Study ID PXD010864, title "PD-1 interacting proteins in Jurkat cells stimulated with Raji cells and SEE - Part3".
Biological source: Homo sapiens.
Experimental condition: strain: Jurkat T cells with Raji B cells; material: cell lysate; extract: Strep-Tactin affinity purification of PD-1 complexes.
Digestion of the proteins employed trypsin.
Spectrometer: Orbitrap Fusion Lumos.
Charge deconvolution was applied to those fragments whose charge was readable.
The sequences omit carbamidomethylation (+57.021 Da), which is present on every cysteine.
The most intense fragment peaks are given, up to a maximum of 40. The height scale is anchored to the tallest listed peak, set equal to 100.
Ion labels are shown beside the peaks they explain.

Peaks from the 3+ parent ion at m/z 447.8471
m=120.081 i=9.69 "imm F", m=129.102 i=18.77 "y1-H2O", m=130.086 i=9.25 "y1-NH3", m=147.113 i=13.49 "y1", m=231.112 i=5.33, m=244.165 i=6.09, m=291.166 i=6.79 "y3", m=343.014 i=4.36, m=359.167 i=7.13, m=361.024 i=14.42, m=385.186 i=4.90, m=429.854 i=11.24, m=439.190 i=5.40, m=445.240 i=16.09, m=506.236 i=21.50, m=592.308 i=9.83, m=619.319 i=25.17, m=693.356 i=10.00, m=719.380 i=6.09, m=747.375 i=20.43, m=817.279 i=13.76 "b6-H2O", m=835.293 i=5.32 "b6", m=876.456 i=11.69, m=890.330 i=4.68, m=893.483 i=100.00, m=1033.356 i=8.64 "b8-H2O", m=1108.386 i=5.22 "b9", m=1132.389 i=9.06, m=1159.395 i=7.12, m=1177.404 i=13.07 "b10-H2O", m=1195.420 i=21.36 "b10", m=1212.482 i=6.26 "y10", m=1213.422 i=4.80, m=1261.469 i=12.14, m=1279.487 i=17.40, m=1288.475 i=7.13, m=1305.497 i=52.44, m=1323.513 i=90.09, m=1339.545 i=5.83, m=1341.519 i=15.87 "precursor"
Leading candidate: EFNKYDTDGSK with a calcium ion in place of two protons (+37.947 Da) (unlocalised)
Estimated probability: 90%
From protein: Actin-related protein 3 (ACTR3, P61158) | Position in protein: 241-251 | Observed mass: 1340.519 Da